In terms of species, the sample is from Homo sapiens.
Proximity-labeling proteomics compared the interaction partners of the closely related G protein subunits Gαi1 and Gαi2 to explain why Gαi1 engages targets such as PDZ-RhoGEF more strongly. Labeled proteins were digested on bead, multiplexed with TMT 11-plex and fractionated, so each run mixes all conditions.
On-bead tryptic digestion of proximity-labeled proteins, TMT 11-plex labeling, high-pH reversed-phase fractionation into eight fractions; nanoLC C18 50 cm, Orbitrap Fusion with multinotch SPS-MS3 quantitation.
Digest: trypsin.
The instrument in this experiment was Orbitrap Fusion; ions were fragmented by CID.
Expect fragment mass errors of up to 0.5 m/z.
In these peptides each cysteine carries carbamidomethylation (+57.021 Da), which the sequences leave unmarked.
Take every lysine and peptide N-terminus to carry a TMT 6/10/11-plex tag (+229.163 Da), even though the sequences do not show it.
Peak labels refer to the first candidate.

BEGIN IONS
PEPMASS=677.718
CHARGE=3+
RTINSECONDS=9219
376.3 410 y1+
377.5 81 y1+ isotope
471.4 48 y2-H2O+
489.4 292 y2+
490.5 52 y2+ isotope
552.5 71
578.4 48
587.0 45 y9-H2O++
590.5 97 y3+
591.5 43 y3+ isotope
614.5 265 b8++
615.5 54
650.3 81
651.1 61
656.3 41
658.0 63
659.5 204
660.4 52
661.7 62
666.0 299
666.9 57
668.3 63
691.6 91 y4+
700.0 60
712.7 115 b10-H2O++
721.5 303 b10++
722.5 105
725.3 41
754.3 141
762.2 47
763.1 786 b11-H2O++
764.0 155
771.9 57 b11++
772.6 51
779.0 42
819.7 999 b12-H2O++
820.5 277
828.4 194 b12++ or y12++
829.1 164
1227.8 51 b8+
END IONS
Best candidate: FWYDMAALLTTIK (confidence 99%)
PTMs: only the fixed ones
Elemental formula: C92[13C]8H153N17[15N]2O23S
Explained intensity: 64%
Cleavages seen: 5 of 12
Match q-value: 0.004
Organism: Homo sapiens